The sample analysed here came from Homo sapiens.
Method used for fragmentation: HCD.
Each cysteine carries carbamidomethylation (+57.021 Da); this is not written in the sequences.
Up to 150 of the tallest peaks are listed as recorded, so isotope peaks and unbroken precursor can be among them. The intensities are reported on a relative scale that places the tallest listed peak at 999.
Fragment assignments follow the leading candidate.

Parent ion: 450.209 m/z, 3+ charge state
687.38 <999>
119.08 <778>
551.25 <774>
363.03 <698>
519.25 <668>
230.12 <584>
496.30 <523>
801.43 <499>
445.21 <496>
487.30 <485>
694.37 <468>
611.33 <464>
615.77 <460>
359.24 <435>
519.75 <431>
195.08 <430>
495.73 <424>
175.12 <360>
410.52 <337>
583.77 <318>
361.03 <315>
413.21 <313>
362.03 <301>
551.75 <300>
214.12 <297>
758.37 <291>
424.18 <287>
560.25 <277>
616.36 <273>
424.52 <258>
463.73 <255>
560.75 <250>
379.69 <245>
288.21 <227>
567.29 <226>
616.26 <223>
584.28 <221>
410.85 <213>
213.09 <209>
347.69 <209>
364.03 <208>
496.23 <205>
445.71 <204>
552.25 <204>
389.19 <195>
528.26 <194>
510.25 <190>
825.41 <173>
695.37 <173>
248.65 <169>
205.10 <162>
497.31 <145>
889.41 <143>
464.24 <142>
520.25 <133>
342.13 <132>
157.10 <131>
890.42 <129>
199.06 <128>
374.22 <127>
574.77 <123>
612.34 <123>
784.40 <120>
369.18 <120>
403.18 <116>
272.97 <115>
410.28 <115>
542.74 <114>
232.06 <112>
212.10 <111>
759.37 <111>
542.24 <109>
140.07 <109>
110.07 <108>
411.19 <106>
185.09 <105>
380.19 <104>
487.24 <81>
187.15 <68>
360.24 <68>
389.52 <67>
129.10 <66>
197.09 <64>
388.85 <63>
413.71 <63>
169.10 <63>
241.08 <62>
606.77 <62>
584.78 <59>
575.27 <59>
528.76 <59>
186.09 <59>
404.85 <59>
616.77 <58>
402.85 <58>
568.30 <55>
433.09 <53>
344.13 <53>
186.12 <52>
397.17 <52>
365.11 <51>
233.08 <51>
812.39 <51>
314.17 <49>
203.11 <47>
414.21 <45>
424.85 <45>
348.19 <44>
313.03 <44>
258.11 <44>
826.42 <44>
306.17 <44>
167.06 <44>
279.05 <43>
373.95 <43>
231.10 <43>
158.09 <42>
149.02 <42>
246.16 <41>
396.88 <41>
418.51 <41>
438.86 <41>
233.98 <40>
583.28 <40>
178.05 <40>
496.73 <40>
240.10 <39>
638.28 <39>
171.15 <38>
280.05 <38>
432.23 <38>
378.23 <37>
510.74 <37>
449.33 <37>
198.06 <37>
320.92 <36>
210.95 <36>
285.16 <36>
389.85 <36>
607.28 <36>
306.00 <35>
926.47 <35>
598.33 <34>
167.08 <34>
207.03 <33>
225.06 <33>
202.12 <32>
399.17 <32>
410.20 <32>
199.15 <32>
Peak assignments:
immonium H 110.07
y1-NH3 158.09
y1 175.12
a2 202.12
b2-H2O 212.10
b2-NH3 213.09
b2 230.12
y4++ 248.65
y2 288.21
y5++ 306.17
b3-NH3 342.13
y6-CH4SO++ 347.69
y6-CH4SO++ iso1 348.19
y3 359.24
y3 iso1 360.24
y6++ 379.69
y6++ iso1 380.19
y7-CH4SO++ 413.21
y7-CH4SO++ iso1 413.71
y7++ 445.21
y7++ iso1 445.71
y8-CH4SO++ 463.73
y8-CH4SO++ iso1 464.24
y8++ 495.73
y8++ iso1 496.23
y4 496.30
y8++ iso2 496.73
y4 iso1 497.31
y9-CH4SO++ 528.26
y9-CH4SO++ iso1 528.76
y9-H2O++ 551.25
y9-H2O++ iso1 551.75
y9-H2O++ iso2 552.25
y9++ 560.25
y9++ iso1 560.75
y5 611.33
y5 iso1 612.34
y10-NH3++ 615.77
y6-CH4SO 694.37
y6-CH4SO iso1 695.37
y6 758.37
y6 iso1 759.37
y7-CH4SO 825.41
y7-CH4SO iso1 826.42
y7 889.41
y7 iso1 890.42
First choice: TQETMM(+15.99)DHALR
Est. probability: 99%
Alternatives: none in contention
Mods: oxidation on M6
Formula: C53H89N17O20S2
Explained intensity: 43%
Cleavages seen: 9 of 10
From protein: Amyloid-beta A4 precursor protein-binding family A member 2 (APBA2, Q99767)
Residues: 445-455
Taxon: Homo sapiens
Precursor neutral mass: 1347.605 Da